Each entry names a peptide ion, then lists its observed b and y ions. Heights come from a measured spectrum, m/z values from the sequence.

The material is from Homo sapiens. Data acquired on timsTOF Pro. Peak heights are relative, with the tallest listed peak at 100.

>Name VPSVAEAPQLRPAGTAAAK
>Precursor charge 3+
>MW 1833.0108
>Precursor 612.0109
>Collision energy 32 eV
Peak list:
454.266/24 [b5]
542.317/78 [y11++]
583.309/74 [b6]
590.844/100 [y12++]
626.362/75 [y13++]
686.383/58 [y8]
687.380/30 [b14++]
690.883/96 [y14++]
726.402/71 [y15++]
775.936/38 [y16++]
819.452/71 [y17++]
844.460/51 [b18++]
1180.680/42 [y12]
1251.717/59 [y13]

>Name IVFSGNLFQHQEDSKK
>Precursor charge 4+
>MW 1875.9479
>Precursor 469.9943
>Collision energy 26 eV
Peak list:
275.208/57 [y2]
360.228/13 [b3]
436.217/60 [y7++]
447.260/52 [b4]
477.267/43 [y4]
573.781/47 [y9++]
606.309/45 [y5]
618.325/53 [b6]
715.855/40 [y12++]
731.409/52 [b7]
734.368/65 [y6]
759.371/87 [y13++]
871.427/100 [y7]
999.485/100 [y8]
1146.554/52 [y9]

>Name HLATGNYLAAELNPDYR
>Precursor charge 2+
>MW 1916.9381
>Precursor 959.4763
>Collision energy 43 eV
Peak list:
338.182/100 [y2]
550.262/29 [y4]
664.305/50 [y5]
870.447/52 [b8]
977.469/65 [y8]
1048.506/73 [y9]
1161.590/28 [y10]
1254.648/21 [b12]

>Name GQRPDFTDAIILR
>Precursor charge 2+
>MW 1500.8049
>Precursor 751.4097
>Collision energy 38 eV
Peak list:
342.188/78 [b3]
554.268/42 [b5]
585.408/68 [y5]
917.411/100 [b8]
948.551/74 [y8]
988.448/59 [b9]
1101.532/62 [b10]
1160.631/49 [y10]

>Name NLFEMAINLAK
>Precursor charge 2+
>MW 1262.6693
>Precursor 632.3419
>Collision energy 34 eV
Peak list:
331.234/100 [y3]
445.277/40 [y4]
558.361/60 [y5]
629.398/53 [y6]
635.286/57 [b5]
760.439/63 [y7]
819.407/56 [b7]
889.481/99 [y8]
1036.550/61 [y9]

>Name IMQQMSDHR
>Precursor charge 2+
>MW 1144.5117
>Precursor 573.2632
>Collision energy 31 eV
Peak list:
245.132/70 [b2]
312.178/76 [y2]
373.190/79 [b3]
514.237/68 [y4]
632.289/35 [b5]
645.277/100 [y5]
773.336/61 [y6]
901.394/87 [y7]
1032.435/93 [y8]

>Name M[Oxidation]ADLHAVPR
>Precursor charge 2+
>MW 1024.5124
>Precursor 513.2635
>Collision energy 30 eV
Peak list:
272.172/91 [y2]
334.107/68 [b3]
442.277/98 [y4]
447.191/63 [b4]
579.336/100 [y5]
584.250/78 [b5]
692.420/59 [y6]
807.447/41 [y7]
878.484/45 [y8]

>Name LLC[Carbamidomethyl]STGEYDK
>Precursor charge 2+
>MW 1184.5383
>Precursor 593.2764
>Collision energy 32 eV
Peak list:
387.206/42 [b3]
425.203/30 [y3]
554.246/44 [y4]
575.286/22 [b5]
611.267/45 [y5]
712.315/42 [y6]
799.347/100 [y7]
959.378/22 [y8]
1072.462/41 [y9]

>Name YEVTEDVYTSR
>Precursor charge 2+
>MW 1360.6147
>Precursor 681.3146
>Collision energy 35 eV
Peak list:
293.113/100 [b2]
363.199/39 [y3]
392.182/17 [b3]
493.229/21 [b4]
526.262/22 [y4]
625.330/79 [y5]
737.299/30 [b6]
740.357/32 [y6]
869.400/30 [y7]
970.448/25 [y8]
1069.516/18 [y9]
1198.559/29 [y10]

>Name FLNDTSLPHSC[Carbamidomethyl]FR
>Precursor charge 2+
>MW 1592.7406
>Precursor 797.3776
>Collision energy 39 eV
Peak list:
591.277/80 [b5]
678.309/45 [b6]
706.309/100 [y5]
791.393/30 [b7]
803.362/56 [y6]

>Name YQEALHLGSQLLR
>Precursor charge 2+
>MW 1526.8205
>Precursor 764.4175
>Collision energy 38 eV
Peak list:
288.203/66 [y2]
292.129/40 [b2]
401.287/66 [y3]
421.172/56 [b3]
492.209/76 [b4]
529.346/35 [y4]
605.293/47 [b5]
616.378/48 [y5]
673.399/100 [y6]
742.352/58 [b6]
786.483/73 [y7]
855.436/41 [b7]
923.542/89 [y8]
1036.626/68 [y9]
1107.663/18 [y10]
1236.706/47 [y11]
1353.716/67 [b12]